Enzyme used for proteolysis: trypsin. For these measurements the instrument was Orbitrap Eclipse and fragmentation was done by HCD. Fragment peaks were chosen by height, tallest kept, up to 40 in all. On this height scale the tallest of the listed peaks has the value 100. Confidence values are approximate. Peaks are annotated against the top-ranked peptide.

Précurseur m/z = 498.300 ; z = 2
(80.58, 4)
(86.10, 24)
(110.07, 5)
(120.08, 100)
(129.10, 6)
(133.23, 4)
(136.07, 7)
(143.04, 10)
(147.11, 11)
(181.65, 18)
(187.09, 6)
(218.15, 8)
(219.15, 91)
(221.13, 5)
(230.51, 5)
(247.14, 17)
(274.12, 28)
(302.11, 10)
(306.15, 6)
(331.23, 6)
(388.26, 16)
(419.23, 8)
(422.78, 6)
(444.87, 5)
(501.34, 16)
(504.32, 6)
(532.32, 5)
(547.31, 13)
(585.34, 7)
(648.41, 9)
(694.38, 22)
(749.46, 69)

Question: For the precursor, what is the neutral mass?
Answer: The value is 994.585 Da, the product of (m/z − 1.00728) and 2.

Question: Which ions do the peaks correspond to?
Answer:
immonium L/I: 86.10
immonium F: 120.08
y1-H2O: 129.10
y1: 147.11
y2: 218.15
a2: 219.15
b2: 247.14
y3: 331.23
y4: 388.26
internal TFLG: 419.23
y5: 501.34
y6: 648.41
y7: 749.46

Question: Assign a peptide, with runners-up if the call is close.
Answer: {"FVTFLGLAK": 0.99}

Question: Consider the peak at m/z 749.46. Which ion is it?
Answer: It is y7 at m/z 749.46: the last 7 residues (TFLGLAK), charge 1+.

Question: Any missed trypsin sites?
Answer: None.

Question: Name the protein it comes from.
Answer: Diphthine--ammonia ligase (At3g04480, F4J3Q1), residues 510 to 518 (not unique: other genes encoding it, 2).